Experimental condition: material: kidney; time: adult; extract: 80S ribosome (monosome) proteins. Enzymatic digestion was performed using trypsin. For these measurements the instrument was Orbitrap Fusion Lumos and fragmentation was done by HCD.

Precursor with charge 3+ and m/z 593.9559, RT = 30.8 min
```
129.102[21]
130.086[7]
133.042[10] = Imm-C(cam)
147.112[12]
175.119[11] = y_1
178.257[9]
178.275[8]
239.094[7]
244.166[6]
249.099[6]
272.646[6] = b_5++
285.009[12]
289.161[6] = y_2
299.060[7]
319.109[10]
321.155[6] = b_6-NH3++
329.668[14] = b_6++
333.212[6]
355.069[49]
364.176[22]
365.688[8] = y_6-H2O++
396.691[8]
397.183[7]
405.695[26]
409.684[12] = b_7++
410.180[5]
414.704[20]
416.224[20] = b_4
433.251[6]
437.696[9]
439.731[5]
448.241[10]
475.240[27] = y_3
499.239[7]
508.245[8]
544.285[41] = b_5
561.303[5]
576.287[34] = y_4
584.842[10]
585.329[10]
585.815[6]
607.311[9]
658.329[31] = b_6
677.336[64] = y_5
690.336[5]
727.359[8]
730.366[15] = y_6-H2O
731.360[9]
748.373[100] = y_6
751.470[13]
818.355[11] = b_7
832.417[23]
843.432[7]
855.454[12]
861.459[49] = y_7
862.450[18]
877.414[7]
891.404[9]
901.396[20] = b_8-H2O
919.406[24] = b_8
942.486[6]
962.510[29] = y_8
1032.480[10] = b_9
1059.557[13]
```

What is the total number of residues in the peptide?
Length: 15 residues.

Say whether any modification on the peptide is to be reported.
Modified: yes (carbamidomethylation on C7).

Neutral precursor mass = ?
1778.846 Da, found by subtracting 1.00728 from the m/z and multiplying the difference by 3.

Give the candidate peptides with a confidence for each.
RTSAQNC[+57.0215]TLATTWNR
Assignment confidence: very strong